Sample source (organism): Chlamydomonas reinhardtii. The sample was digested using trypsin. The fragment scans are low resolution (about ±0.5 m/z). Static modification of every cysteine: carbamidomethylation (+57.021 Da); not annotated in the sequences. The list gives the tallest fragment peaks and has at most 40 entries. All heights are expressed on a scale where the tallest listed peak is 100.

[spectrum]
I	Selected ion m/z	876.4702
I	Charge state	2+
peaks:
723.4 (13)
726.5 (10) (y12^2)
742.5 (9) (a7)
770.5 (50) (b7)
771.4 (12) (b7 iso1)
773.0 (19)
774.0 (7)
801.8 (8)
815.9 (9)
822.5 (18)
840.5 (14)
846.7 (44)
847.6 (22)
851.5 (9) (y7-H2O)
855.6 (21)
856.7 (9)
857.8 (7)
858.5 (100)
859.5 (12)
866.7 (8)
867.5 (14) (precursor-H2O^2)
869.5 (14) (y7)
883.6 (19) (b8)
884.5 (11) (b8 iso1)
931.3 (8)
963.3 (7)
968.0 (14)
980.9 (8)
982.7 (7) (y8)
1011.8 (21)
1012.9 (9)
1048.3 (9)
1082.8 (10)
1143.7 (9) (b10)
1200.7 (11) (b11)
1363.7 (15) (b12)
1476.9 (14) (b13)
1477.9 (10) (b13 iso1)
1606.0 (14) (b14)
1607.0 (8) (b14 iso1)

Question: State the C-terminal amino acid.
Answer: Lysine, symbol K.

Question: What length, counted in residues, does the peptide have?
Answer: Length: 15 residues.

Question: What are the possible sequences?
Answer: RGSVLQEIPYGYLEK
Match confidence: 0.99
Not ruled out: none

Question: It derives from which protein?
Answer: Low-CO2 inducible protein LCIC (LciC, Q75NZ1), residues 364 to 378.

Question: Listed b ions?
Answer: b7, b8, b10, b11, b12, b13 and b14.